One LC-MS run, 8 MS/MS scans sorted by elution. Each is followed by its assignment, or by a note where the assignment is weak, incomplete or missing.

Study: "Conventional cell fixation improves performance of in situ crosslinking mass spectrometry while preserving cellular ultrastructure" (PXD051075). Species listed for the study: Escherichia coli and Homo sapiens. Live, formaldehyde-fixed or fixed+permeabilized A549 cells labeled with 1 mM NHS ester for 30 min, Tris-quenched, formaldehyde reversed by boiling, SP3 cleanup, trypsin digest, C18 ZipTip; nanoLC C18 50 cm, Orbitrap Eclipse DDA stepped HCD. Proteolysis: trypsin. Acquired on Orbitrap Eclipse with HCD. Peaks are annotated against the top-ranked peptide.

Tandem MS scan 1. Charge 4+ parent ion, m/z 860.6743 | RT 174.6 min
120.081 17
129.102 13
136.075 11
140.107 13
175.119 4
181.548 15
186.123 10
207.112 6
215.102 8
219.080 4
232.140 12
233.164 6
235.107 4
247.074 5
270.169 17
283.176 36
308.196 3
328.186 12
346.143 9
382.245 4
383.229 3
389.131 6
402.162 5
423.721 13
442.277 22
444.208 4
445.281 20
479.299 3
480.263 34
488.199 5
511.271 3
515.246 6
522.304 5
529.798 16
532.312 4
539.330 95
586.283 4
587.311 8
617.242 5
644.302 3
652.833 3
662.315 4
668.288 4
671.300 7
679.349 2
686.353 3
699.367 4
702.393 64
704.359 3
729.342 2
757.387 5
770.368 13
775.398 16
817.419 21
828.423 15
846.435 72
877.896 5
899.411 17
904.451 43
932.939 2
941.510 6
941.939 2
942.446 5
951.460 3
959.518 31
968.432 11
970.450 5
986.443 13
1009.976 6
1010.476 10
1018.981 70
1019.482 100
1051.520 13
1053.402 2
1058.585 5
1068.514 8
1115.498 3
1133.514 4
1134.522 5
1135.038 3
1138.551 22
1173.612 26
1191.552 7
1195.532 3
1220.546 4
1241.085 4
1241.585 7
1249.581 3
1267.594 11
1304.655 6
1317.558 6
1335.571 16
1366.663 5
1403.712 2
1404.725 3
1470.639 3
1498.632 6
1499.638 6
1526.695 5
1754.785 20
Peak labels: none made
Peptide: no confident match

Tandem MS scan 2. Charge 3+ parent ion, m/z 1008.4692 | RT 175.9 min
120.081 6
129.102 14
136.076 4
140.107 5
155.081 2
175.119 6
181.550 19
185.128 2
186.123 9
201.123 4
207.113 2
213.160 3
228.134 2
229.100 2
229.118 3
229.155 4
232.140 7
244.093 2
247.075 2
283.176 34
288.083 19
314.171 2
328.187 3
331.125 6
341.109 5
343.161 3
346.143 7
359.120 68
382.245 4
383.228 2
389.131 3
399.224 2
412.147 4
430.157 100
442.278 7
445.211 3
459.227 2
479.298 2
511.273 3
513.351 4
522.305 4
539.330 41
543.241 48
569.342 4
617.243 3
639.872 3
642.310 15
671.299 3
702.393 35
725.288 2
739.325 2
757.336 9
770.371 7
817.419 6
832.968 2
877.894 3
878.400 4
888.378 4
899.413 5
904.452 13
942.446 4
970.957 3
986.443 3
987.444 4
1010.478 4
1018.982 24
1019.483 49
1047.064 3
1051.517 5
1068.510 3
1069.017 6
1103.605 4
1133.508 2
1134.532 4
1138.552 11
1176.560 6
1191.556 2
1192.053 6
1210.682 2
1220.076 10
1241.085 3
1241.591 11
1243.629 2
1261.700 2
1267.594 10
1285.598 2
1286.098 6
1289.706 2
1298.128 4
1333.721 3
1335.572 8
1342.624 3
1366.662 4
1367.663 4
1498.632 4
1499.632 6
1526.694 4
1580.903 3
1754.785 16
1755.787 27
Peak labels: 120.08 imm(F); 136.08 imm(Y); 155.08 int(PG); 175.12 y1; 185.13 int(AI); 186.12 int(GK); 201.12 int(VE-CO); 213.16 int(IV); 229.10 int(PM); 229.12 int(VE); 232.14 y2; 244.09 int(GDA); 247.08 int(DM); 283.18 int(PGK); 288.08 b3; 328.19 int(IVD); 331.13 a4; 341.11 b4-H2O; 346.14 int(VDM); 359.12 b4; 382.25 int(VPGK); 389.13 int(PMC[Carbamidomethyl]); 399.22 int(AIVD); 412.15 b5-H2O; 430.16 b5; 442.28 y4; 445.21 int(VDMV); 459.23 int(IVDM); 511.27 int(PGKPM); 522.31 y5-NH3; 539.33 y5; 543.24 b6; 617.24 int(PMC[Carbamidomethyl]VE); 642.31 b7; 671.30 int(PGKPMC[Carbamidomethyl]); 702.39 y6; 739.33 b8-H2O; 757.34 b8; 817.42 y7; 877.89 y15++; 878.40 y15++ 13C; 888.38 b9; 904.45 y8; 987.44 b10; 1010.48 y18-NH3++; 1018.98 y18++; 1019.48 y18++ 13C; 1051.52 y9; 1068.51 y19++; 1069.02 y19++ 13C; 1138.55 y10; 1191.56 y21++; 1192.05 y21++ 13C; 1241.09 y22++; 1267.59 y11; 1366.66 b14; 1367.66 b14 13C; 1526.69 y13; 1754.79 y15; 1755.79 y15 13C
Peptide: [Formyl]-SGDAAIVDMVPGKPMC[Carbamidomethyl]VESFSDYPPLGR (0.90)
Chemical formula: C131H203N33O43S3
Matched intensity: 80%
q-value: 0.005

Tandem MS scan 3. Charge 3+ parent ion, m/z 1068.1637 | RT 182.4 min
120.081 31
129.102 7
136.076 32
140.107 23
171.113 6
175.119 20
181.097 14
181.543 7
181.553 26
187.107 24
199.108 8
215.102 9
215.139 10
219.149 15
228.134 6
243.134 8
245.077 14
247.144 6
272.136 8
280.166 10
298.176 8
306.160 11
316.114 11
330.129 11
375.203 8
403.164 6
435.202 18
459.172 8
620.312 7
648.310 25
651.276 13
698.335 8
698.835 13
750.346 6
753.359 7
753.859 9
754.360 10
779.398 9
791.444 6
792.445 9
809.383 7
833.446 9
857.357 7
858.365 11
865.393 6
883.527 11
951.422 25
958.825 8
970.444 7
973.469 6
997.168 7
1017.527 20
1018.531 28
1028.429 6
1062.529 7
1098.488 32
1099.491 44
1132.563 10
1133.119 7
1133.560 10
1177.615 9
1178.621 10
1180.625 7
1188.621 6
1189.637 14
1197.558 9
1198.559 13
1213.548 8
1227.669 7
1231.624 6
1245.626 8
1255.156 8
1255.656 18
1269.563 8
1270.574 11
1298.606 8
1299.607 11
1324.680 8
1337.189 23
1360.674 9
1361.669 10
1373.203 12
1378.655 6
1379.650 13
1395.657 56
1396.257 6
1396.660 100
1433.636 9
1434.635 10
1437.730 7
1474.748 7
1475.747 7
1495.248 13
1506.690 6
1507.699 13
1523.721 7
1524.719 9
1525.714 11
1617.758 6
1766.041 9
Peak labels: 120.08 imm(F); 136.08 imm(Y); 175.12 y1; 215.14 a2; 243.13 b2; 280.17 int(PTV-H2O); 298.18 int(PTV); 306.16 y2; 375.20 int(FVQ); 403.16 b3; 435.20 y3; 651.28 y5; 698.34 y12++; 698.84 y12++ 13C; 750.35 y6; 753.36 y13-H2O++; 753.86 y13-NH3++; 754.36 y13-NH3++ 13C; 857.36 b8; 951.42 y8; 1028.43 b10; 1098.49 y9; 1197.56 y10; 1213.55 b11; 1270.57 b12; 1298.61 y11; 1299.61 y11 13C; 1395.66 y12; 1433.64 b13; 1434.64 b13 13C; 1506.69 y13-NH3; 1523.72 y13; 1524.72 y13 13C; 1525.71 y13 13C2
Peptide: LEC[Carbamidomethyl]GGGPWGNK[Carbamidomethyl]GYFVQPTVFSNVTDEMR (0.85)
Chemical formula: C141H208N38O44S2
Matched intensity: 36%
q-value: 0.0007

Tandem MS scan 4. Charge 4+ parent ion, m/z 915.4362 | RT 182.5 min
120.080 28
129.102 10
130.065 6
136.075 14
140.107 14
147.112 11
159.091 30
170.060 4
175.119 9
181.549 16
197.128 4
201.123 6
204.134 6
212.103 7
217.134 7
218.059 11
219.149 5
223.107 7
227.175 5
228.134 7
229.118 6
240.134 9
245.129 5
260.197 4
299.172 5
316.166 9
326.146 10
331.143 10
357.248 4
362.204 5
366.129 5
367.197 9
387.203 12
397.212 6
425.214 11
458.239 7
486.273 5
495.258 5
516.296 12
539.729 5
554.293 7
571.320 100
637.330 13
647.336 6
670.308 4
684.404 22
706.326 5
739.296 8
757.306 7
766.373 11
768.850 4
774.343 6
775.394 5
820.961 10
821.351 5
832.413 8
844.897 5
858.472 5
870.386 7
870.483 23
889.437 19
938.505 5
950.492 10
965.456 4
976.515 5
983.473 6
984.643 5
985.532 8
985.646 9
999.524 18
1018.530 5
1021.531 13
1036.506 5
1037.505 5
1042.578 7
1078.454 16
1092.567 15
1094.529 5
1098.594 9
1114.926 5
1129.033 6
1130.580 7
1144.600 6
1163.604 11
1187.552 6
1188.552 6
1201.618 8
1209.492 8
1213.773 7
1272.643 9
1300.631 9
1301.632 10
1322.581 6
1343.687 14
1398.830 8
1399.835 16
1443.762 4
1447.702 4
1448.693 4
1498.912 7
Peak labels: 120.08 imm(F); 129.10 y1-H2O; 136.08 imm(Y); 147.11 y1; 159.09 imm(W); 326.15 int(PNN); 425.21 int(PNNV); 539.73 b9++; 554.29 y5-NH3; 571.32 y5; 684.40 y6; 706.33 b6; 821.35 b7; 870.48 y7; 999.52 y8; 1078.45 b9; 1098.59 y9; 1209.49 b10; 1322.58 b11
Peptide: MSMKEVDEQMLN[Deamidated]VQNK[Propionyl]NSSYFVEWIPNNVK (0.15) / MSMKEVDEQMLNVQN[Deamidated]K[Propionyl]NSSYFVEWIPNNVK (0.10) / MSMKEVDEQMLNVQNK[Propionyl]N[Deamidated]SSYFVEWIPNNVK (0.10)

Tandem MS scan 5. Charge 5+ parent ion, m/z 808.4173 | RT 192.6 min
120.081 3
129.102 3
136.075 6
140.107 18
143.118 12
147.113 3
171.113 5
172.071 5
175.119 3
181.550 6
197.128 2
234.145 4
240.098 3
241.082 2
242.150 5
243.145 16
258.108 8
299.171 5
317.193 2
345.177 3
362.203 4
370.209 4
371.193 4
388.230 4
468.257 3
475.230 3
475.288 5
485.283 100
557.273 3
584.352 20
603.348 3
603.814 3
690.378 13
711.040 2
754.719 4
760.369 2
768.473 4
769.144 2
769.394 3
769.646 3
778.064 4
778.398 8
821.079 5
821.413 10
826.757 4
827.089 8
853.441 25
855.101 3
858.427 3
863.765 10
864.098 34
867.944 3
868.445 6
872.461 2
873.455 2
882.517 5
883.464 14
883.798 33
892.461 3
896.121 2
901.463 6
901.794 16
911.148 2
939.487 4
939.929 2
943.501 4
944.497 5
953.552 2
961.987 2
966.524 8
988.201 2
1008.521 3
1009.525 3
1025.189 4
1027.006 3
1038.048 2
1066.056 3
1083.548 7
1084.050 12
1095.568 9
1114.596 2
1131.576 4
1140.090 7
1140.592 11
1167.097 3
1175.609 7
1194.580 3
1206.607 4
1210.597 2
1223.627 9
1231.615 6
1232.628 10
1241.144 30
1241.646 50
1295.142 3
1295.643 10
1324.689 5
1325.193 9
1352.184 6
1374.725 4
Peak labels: 129.10 y1-H2O; 136.08 imm(Y); 143.12 a2; 147.11 y1; 171.11 b2; 234.15 y2; 345.18 y3-NH3; 362.20 y3; 475.29 y4; 603.35 y5; 690.38 y6; 778.06 b21+++; 778.40 b21+++ 13C; 821.08 b22+++; 821.41 b22+++ 13C; 853.44 y7; 863.77 b23+++; 867.94 b16++; 868.45 b16++ 13C; 901.46 b24+++; 901.79 b24+++ 13C; 966.52 y8; 1095.57 y9; 1206.61 y10-NH3; 1223.63 y10; 1295.14 b23++; 1295.64 b23++ 13C
Peptide: GITGVEDKESWHGKPLPK[Propionyl]NMAEQIIQEIYSQIQSK (0.60) / GITGVEDK[Propionyl]ESWHGKPLPKNMAEQIIQEIYSQIQSK (0.15) / GITGVEDKESWHGK[Propionyl]PLPKNMAEQIIQEIYSQIQSK (0.05)

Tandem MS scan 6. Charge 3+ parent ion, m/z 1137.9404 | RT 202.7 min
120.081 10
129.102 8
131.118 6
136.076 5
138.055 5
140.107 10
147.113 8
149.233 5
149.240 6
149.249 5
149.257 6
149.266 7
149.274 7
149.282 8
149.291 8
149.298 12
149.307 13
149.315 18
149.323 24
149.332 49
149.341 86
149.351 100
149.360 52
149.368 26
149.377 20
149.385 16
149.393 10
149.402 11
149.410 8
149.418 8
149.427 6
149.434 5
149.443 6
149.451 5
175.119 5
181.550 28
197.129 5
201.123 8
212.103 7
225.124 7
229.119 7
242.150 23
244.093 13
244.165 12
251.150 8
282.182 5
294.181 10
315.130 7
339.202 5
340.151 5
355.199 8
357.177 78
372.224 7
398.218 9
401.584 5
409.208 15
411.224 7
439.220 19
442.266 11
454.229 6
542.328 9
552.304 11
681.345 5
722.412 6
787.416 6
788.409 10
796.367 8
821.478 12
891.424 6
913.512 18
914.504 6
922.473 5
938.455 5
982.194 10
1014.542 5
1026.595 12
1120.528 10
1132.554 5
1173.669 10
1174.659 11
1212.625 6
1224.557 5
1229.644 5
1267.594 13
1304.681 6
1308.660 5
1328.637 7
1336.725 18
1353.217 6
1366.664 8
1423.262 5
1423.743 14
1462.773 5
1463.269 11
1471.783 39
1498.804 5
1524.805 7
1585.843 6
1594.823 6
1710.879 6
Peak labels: 120.08 imm(F); 129.10 y1-H2O; 136.08 imm(Y); 147.11 y1; 225.12 b2-NH3; 242.15 b2; 244.17 y2; 294.18 int(PPV); 339.20 int(LQP); 340.15 b3-NH3; 355.20 y3-NH3; 357.18 b3; 372.22 y3; 409.21 int(PPVD); 454.23 int(QDLP); 542.33 y5; 913.51 y9; 1026.60 y10; 1173.67 y11; 1336.73 y12; 1423.26 y26++; 1462.77 y27-H2O++; 1463.27 y27-NH3++; 1471.78 y27++; 1585.84 y29++
Peptide: IQDLPPVDLSLVNKDEN[Deamidated]AIYFLGNSLGLQPK (0.50) / IQDLPPVDLSLVN[Deamidated]KDENAIYFLGNSLGLQPK (0.35)

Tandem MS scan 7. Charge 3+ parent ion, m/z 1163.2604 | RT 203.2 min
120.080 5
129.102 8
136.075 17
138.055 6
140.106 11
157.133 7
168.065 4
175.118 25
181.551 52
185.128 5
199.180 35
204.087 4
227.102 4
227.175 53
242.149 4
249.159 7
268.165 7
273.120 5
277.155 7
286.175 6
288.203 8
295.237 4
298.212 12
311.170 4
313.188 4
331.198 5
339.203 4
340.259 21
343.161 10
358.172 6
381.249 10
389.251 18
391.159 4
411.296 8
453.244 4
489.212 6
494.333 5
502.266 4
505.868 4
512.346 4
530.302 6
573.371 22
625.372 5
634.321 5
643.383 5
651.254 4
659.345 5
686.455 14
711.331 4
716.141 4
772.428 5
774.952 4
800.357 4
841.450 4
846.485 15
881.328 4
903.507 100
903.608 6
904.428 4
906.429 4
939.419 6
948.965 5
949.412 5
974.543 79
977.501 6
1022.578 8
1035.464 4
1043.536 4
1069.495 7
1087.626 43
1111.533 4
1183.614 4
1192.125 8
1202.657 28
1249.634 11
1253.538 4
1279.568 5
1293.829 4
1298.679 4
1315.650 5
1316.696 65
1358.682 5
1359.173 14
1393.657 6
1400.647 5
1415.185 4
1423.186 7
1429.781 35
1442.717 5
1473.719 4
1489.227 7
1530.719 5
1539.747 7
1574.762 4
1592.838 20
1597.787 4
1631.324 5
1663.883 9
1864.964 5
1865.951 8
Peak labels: 136.08 imm(Y); 157.13 int(LA-CO); 175.12 y1; 185.13 int(LA); 199.18 a2; 227.18 b2; 242.15 int(LAG); 249.16 int(LY-CO); 268.17 int(K[Propionyl]T-H2O); 273.12 int(SNA); 277.16 int(LY); 286.18 int(K[Propionyl]T); 288.20 y2; 298.21 int(IK[Propionyl]); 340.26 b3; 343.16 int(LND); 358.17 int(N[Deamidated]GGK); 389.25 y3; 411.30 b4; 494.33 b5-H2O; 512.35 b5; 573.37 y4; 625.37 b6-H2O; 643.38 b6; 686.46 y5; 772.43 b7; 841.45 b8-H2O; 846.49 y6; 903.51 y7; 904.43 b17-NH3++; 974.54 y8; 1087.63 y9; 1183.61 y21-NH3++; 1192.13 y21++; 1202.66 y10; 1249.63 y22++; 1298.68 y11-H2O; 1316.70 y11; 1358.68 y24++; 1359.17 y24++ 13C; 1423.19 y25++; 1429.78 y12; 1530.72 y27-NH3++; 1574.76 y28++; 1592.84 y13; 1663.88 y14; 1864.96 y16
Peptide: LLLATMESMN[Deamidated]GGKLYSNAYLNDLAGC[Carbamidomethyl]IK[Propionyl]TLR (0.90)
Chemical formula: C152H251N39O48S3
Matched intensity: 71%

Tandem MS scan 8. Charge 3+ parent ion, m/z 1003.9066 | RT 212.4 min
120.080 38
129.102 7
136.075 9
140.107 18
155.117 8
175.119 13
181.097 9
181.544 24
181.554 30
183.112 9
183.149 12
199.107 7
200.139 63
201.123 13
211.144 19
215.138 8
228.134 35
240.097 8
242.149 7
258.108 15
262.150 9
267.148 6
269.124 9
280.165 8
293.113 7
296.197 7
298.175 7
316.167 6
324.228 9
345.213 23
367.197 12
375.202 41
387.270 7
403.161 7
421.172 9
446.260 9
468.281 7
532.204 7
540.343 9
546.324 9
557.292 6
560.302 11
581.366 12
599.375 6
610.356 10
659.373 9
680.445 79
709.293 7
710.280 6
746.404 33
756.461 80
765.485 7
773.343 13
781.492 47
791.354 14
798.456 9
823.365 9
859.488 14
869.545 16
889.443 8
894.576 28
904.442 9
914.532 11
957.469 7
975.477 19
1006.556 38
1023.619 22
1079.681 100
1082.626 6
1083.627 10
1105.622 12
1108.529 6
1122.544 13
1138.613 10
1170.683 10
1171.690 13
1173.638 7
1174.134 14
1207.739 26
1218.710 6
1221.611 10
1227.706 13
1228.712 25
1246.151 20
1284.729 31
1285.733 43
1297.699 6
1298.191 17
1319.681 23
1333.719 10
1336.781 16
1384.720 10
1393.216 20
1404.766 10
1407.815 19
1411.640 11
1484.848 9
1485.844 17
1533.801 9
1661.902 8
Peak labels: 120.08 imm(F); 175.12 y1; 183.11 b2-H2O; 201.12 b2; 228.13 int(LGG); 280.17 int(PTV-H2O); 296.20 b3-H2O; 298.18 int(PTV); 375.20 int(LGGF); 387.27 y3; 468.28 b5-H2O; 581.37 b6-H2O; 599.38 b6; 680.45 y6; 765.49 b7-H2O; 781.49 y7; 894.58 y8; 914.53 b8; 1023.62 y9; 1082.63 b10-H2O; 1170.68 y10; 1171.69 y10 13C; 1227.71 y11; 1284.73 y12; 1285.73 y12 13C; 1484.85 y14; 1485.84 y14 13C
Peptide: VTLATLK[Propionyl]MSVQPTVSLGGFEITPPVVLR (0.90)
Chemical formula: C138H233N33O39S
Matched intensity: 33%
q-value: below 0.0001